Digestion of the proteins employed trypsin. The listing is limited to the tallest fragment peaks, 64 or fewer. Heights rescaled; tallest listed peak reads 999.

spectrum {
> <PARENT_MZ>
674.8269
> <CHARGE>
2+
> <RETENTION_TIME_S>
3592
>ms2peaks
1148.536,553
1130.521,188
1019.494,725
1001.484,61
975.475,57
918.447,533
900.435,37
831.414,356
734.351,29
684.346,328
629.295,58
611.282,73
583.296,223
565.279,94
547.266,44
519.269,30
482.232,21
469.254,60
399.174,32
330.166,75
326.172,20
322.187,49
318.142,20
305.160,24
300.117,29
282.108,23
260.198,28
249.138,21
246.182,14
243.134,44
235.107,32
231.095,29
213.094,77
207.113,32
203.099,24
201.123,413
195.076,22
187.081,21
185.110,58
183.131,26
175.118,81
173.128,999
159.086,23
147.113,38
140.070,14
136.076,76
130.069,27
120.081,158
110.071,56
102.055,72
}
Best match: SLETSFTNFFR
Assignment confidence: 0.90
Precursor mass error: -4.9 ppm; Matched intensity: 82%; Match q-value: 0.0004; Observed mass: 1347.639 Da
Marked peaks: 173.128 = a2 | 1019.494 = y8 | 1148.536 = y9 | 918.447 = y7 | 201.123 = b2 | 831.414 = y6 | 684.346 = y5 | 583.296 = y4 | 1130.521 = y9-18 | 120.081 = immonium F | 175.118 = y1 | 330.166 = b3 | 102.055 = immonium E | 1001.484 = y8-18 | 469.254 = y3 | 322.187 = y2 | 243.134 = int LE | 900.435 = y7-18 | 207.113 = int SF-28 | 235.107 = int SF | 305.160 = y2-17